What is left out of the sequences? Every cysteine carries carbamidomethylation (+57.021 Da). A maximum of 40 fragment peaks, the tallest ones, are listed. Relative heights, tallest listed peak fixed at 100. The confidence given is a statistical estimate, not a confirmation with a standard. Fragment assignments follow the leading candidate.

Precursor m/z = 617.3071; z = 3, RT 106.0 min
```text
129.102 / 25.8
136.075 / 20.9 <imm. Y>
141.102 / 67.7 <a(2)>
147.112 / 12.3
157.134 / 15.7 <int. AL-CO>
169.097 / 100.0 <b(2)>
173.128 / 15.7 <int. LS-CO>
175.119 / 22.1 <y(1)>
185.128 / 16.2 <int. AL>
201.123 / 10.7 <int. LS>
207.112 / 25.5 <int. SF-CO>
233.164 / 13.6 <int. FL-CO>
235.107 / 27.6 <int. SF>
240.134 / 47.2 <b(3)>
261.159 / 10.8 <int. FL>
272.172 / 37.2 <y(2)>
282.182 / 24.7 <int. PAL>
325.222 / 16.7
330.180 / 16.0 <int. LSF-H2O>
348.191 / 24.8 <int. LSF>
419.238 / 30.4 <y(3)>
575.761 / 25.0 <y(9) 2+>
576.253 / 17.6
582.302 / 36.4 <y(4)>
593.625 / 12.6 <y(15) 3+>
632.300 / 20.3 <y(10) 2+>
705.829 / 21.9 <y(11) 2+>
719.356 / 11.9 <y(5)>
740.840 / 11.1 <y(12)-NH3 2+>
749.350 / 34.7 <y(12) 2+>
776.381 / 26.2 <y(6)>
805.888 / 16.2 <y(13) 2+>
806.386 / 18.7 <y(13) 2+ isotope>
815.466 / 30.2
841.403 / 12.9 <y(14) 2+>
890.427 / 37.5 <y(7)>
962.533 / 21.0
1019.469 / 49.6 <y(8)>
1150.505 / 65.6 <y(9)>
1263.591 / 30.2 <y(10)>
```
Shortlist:
#1 APALSFLMENGHYFPR (99%)
Mods: none
Calculated monoisotopic mass: 1848.8981 Da
Precursor mass error: +0.7 ppm
Cleavages seen: 15 of 15
Protein: Alkaline phosphatase family protein (BATR1942_04415, A0ABM5LVE3)
Protein's organism: Bacillus atrophaeus
Precursor neutral mass: 1848.899 Da

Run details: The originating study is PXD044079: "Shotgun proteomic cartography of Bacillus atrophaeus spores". The biological source of the sample is Bacillus atrophaeus ATCC 9372. Conditions of this sample: strain: ATCC 9372; material: spores; extract: SDS-PAGE single band, trypsin digest. The protease used was trypsin. Tandem mass spectra were obtained on Q Exactive HF.